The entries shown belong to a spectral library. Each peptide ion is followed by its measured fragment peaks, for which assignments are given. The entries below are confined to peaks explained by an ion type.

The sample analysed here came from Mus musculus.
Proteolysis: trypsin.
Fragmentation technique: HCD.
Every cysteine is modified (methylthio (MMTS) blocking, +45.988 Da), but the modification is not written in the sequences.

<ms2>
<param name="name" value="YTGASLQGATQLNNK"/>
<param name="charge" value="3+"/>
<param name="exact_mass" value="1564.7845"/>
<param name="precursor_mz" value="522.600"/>
<Mz>74.061 84.045 84.081 86.097 101.071 129.066 129.102 130.087 136.076 147.113 173.129 201.124 230.114 237.123 265.118 358.174 375.199 462.198 488.284 575.284 616.341 717.391 845.448</Mz>
<rel>86 339 203 988 304 120 474 115 999 147 72 86 270 183 92 79 151 95 196 68 68 162 134</rel>
<annotation>"y1^2" "immonium Q-NH3" "immonium K-NH3" "immonium L/I" "immonium Q" "GA internal" "y1-H2O" "y1-NH3" "immonium Y" "y1" "SL-CO internal" "SL internal" "TQ internal" "a2" "b2" "y3-NH3" "y3" "b5-H2O" "y4" "b6-H2O" "y5" "y6" "y8"</annotation>
</ms2>
Probability: 99%